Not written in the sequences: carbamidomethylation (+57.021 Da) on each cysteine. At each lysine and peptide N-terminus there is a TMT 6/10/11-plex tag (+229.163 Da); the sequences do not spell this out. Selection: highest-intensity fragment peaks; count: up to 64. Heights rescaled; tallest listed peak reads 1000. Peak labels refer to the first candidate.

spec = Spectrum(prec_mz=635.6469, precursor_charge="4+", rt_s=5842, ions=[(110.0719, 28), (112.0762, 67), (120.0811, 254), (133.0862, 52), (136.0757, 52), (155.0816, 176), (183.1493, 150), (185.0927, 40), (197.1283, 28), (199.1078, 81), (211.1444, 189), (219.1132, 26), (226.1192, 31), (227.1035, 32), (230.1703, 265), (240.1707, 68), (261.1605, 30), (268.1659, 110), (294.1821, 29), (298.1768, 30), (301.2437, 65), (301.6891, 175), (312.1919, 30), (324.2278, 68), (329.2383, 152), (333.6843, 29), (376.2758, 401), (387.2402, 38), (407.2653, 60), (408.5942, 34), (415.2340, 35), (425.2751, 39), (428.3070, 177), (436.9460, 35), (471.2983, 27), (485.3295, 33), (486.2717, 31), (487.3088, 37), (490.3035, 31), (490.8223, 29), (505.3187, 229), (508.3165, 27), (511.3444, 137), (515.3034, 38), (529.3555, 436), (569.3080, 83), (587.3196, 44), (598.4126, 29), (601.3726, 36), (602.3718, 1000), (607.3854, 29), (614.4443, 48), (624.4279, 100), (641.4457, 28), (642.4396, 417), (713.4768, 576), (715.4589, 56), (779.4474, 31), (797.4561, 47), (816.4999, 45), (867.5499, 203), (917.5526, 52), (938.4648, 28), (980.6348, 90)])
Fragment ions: 376.2758 is y1, 505.3187 is y2, 602.3718 is y3, 301.6891 is y3^2, 715.4589 is y4, 816.4999 is y5, 917.5526 is y6, 329.2383 is b1, 428.3070 is b2, 529.3555 is b3, 642.4396 is b4, 713.4768 is b5, 867.5499 is b7, 980.6348 is b8, 487.3088 is y2-H2O, 511.3444 is b3-H2O, 624.4279 is b4-H2O, 301.2437 is a1, 614.4443 is a4, 155.0816 is PG internal, 183.1493 is PL-CO internal, 199.1078 is TP internal, 211.1444 is PL internal, 219.1132 is FA internal, 226.1192 is APG internal, 227.1035 is PE internal, 261.1605 is LF internal, 268.1659 is PGL internal, 294.1821 is TPL-H2O internal, 312.1919 is TPL internal, 324.2278 is PLL internal, 415.2340 is PGLF internal, 425.2751 is TPLL internal, 486.2717 is PGLFA internal, 587.3196 is PGLFAT internal, 120.0811 is imm F, 230.1703 is tag ion
Likeliest peptide: VVTIAPGLFATPLLTTLPEK - confident
Formula: C115[13C]8H205N23[15N]2O31 | Calculated mass: 2538.5442 Da | Mass error: +5.6 ppm | Explained intensity: 85% | Backbone bonds with an ion: 13 of 19 | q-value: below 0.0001 | Protein's organism: Mus musculus | Residues whose order the peaks leave open: P6-G7, F9-L14

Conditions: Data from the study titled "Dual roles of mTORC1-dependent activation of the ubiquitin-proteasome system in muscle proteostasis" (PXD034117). Sample source (organism): Mus musculus. Sample details: material: skeletal muscle. Enzyme: trypsin. Acquisition was done on Q Exactive HF.